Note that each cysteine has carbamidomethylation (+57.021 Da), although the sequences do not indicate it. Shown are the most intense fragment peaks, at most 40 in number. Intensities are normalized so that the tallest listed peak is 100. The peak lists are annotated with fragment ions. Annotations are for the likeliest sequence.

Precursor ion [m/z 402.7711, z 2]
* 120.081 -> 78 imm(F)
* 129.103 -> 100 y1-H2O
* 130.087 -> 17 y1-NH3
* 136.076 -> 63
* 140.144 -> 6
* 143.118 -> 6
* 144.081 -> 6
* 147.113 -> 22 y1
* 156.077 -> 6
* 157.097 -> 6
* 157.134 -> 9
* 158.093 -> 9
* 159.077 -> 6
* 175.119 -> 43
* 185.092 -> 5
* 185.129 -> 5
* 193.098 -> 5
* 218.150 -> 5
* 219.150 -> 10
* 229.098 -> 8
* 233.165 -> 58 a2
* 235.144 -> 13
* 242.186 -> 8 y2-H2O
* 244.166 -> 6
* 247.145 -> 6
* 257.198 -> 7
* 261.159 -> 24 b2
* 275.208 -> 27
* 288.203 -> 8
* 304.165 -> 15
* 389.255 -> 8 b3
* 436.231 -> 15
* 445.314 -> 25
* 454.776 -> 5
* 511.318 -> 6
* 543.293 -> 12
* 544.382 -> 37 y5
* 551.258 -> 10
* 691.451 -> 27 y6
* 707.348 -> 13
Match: LFKGVLK (95%)
Mass error: +0.9 ppm | Matched intensity: 51% | Source protein: Lipase member I (LIPI, Q6XZB0) | Protein's organism: Homo sapiens | Order taken from the database: G4-L6

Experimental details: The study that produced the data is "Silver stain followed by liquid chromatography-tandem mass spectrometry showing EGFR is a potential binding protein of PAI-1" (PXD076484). The sample was prepared from Homo sapiens. Experimental condition: strain: Panc-1; material: pancreatic ductal adenocarcinoma cells; treatment: pull-down with bait Flag-PAI-1; extract: anti-Flag immunoprecipitate. Proteolysis: trypsin. The spectra come from Q Exactive Plus, and fragmentation was by HCD.